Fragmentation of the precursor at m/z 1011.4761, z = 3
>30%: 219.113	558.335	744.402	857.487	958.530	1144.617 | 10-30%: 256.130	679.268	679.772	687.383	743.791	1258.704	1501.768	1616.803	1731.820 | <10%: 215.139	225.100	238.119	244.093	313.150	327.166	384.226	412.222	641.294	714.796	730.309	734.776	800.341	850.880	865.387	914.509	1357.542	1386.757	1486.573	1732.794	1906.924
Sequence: AFAPGTGVGGDSHFDDDELWTLGEGQVVR
Assignment confidence: 90%
Modifications: none | Backbone bonds with an ion: 11 of 28 | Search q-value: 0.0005 | Source protein: 72 kDa type IV collagenase (MMP2, P08253) | Position in protein: 194-222 | Protein's organism: Homo sapiens | Observed mass: 3031.406 Da | Peptide ends: one end was not made by the enzyme | Residues the ladder does not order: A1-F2, A3-F14, E18-L19, G25-R29
Marked peaks: 215.139 [int(TL)] | 219.113 [b2] | 225.100 [int(SH)] | 238.119 [int(PGT-H2O)] | 244.093 [int(GEG)] | 256.130 [int(PGT)] | 313.150 [int(PGTG)] | 327.166 [int(APGT)] | 384.226 [int(GQVV)] | 412.222 [int(PGTGV)] | 558.335 [y5] | 687.383 [y6] | 744.402 [y7] | 857.487 [y8] | 958.530 [y9] | 1144.617 [y10] | 1386.757 [y12] | 1501.768 [y13] | 1616.803 [y14] | 1731.820 [y15]

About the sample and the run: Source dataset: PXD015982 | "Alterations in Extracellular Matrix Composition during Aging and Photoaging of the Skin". Organism(s): Homo sapiens. Sample conditions: material: skin, inner arm (sun-protected); extract: cellular fraction (NaCl/CHAPS). The proteins had been digested by trypsin. Spectra from LTQ Orbitrap Velos.